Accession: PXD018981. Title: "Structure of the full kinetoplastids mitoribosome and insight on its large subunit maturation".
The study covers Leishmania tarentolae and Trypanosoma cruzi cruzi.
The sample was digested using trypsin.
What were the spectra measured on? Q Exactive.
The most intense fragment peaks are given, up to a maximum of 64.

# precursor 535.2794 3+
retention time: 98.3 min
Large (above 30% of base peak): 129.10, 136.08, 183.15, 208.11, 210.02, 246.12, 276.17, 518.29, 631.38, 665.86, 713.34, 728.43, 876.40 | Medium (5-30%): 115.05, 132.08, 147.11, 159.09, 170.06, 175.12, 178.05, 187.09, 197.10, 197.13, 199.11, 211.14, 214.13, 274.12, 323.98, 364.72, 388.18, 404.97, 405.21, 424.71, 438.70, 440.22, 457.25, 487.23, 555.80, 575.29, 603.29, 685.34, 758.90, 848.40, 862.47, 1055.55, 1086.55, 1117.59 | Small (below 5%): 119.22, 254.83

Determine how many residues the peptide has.
Residues: 13.

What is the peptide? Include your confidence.
SWGRPEYPLIETR
Est. probability: 99%

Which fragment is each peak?
518.29 = y4+, 665.86 = y11++, 728.43 = y6+, 713.34 = b6+, 876.40 = b7+, 276.17 = y2+, 631.38 = y5+, 136.08 = imm Y, 246.12 = a2+, 183.15 = internal-PL-CO, 405.21 = y3+, 175.12 = y1+, 848.40 = a7+, 364.72 = y6++, 1117.59 = y9+, 274.12 = b2+, 211.14 = internal-PL, 758.90 = y12++, 159.09 = imm W, 487.23 = b8++, 1086.55 = b9+, 685.34 = a6+, 214.13 = internal-GR, 438.70 = b7++, 388.18 = y3-NH3+, 440.22 = internal-GRPE

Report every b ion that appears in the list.
b2, b6, b7, b8 and b9.